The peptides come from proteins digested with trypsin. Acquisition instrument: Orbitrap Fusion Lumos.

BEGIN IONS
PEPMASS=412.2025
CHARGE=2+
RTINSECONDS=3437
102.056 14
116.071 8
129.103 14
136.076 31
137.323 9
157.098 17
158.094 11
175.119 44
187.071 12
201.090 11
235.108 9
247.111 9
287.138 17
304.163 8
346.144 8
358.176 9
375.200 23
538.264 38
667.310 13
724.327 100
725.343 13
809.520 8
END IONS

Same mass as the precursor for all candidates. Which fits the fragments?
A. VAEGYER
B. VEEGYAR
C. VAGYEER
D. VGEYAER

Pick D, VGEYAER. Matching the b and y ions to the spectrum gives 3 for A, 2 for B, 3 for C and 7 for D.

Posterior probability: 0.99
Labelled peaks: 102.06 is imm E; 129.10 is a2; 136.08 is imm Y; 157.10 is b2; 158.09 is y1-NH3; 175.12 is y1; 187.07 is internal-GE; 235.11 is internal-YA; 287.14 is y2-NH3; 304.16 is y2; 358.18 is y3-NH3; 375.20 is y3; 538.26 is y4; 667.31 is y5; 724.33 is y6